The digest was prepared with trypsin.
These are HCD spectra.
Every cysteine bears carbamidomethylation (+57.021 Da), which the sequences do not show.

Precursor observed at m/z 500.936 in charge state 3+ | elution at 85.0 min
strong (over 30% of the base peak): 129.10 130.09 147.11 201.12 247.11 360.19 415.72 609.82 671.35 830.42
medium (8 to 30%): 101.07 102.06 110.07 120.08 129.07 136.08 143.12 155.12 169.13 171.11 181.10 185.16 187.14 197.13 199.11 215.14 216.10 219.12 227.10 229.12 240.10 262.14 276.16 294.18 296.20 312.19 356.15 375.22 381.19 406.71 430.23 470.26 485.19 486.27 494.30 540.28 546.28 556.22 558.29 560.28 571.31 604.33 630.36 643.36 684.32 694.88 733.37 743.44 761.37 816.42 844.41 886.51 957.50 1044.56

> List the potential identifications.
M(ox)VLPTIPEEEAKK
Match confidence: secure

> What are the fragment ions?
- imm. E, 102.06
- y1-H2O, 129.10
- y1-NH3, 130.09
- y1, 147.11
- a2, 219.12
- b2, 247.11
- int(LPT-H2O), 294.18
- b3-CH4SO, 296.20
- int(LPT), 312.19
- int(PEE), 356.15
- b3, 360.19
- y7-H2O++, 406.71
- y7++, 415.72
- int(PEEE), 485.19
- b5-CH4SO, 494.30
- b5-H2O, 540.28
- int(PEEEA), 556.22
- b5, 558.29
- y10++, 571.31
- y5, 604.33
- int(PEEEAK), 684.32
- y6, 733.37
- y7, 830.42
- y9, 1044.56

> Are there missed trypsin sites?
1 in total, after K12.